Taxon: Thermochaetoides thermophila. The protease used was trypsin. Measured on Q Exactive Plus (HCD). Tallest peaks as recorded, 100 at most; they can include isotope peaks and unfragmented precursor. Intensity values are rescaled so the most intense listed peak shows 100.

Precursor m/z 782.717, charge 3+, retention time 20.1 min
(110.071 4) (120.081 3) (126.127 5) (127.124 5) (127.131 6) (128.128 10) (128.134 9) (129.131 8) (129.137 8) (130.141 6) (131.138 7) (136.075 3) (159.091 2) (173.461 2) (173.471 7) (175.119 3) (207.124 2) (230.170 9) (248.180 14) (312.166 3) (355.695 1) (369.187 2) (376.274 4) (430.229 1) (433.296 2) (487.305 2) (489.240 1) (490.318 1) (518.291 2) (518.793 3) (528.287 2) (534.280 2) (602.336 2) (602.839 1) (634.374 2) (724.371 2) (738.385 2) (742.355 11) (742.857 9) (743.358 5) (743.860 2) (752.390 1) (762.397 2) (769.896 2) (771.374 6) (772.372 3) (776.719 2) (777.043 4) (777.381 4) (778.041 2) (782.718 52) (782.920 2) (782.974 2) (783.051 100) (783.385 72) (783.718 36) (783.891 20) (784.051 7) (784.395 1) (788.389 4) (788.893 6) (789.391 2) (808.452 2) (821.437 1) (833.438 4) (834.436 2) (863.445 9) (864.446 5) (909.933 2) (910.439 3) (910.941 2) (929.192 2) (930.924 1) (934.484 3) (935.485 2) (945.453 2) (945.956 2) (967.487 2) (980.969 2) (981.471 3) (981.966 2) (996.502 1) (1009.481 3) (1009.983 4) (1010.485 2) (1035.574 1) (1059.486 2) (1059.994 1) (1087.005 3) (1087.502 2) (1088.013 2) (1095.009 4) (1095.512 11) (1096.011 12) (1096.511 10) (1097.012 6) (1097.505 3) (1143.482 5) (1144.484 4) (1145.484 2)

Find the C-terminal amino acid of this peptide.
Arginine, written R.

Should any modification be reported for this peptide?
Yes: a TMT 6/10/11-plex tag on the N-terminus and carbamidomethylation on C11.

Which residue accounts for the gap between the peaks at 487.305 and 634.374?
The gap is 147.069, which matches phenylalanine (F), residue mass 147.068.

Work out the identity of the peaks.
y1 +R	175.119
y6	528.287
y8 +NE	771.374
y11 +PC[Carbamidomethyl]D	1143.482
y14^2+ +AIR	742.355
b3 +[TMT6plex]-GSL	487.305
b4 +F	634.374
b6 +ND	863.445
b7 +A	934.484
b9^2+ +IR	602.336
b12^2+ +PC[Carbamidomethyl]D	788.389
b14^2+ +NE	909.933
b15^2+ +A	945.453
b16^2+ +A	980.969
b17^2+ +G	1009.481
y3-NH3	312.166
y4-NH3	369.187
parent-H2O^3+	776.719
parent-NH3^3+	777.043
parent^3+	782.718
Imm-F	120.081
whole tag	230.170
reporter ion	126.127
reporter ion	127.124
reporter ion	127.131
reporter ion	128.128
reporter ion	128.134
reporter ion	129.131
reporter ion	129.137
reporter ion	130.141
reporter ion	131.138
b9^2+ isotope	602.839
y14^2+ isotope	742.857
y14^2+ 2nd isotope	743.358
y14^2+ 3rd isotope	743.860
y8 isotope	772.372
parent-NH3^3+ isotope	777.381
parent^3+ isotope	783.051
parent^3+ 2nd isotope	783.385
parent^3+ 3rd isotope	783.718
b12^2+ isotope	788.893
b12^2+ 2nd isotope	789.391
b6 isotope	864.446
b14^2+ isotope	910.439
b14^2+ 2nd isotope	910.941
b7 isotope	935.485
b15^2+ isotope	945.956
b16^2+ isotope	981.471
b16^2+ 2nd isotope	981.966
b17^2+ isotope	1009.983
b17^2+ 2nd isotope	1010.485
y11 isotope	1144.484
y11 2nd isotope	1145.484

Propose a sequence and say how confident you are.
[TMT6plex]-GSLFNDAIRPC[Carbamidomethyl]DNEAAGPGR
Match probability: 99%
Next best: none

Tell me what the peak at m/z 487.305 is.
Assignment for m/z 487.305: b3, i.e. the first 3 residues (GSL), charge 1+.

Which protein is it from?
Uncharacterized protein (CTHT_0065420, G0SG85, Chaetomium thermophilum), residues 43 to 62.

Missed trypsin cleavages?
There are none.

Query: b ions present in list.
b3, b4, b6, b7, b9, b12, b14, b15, b16 and b17.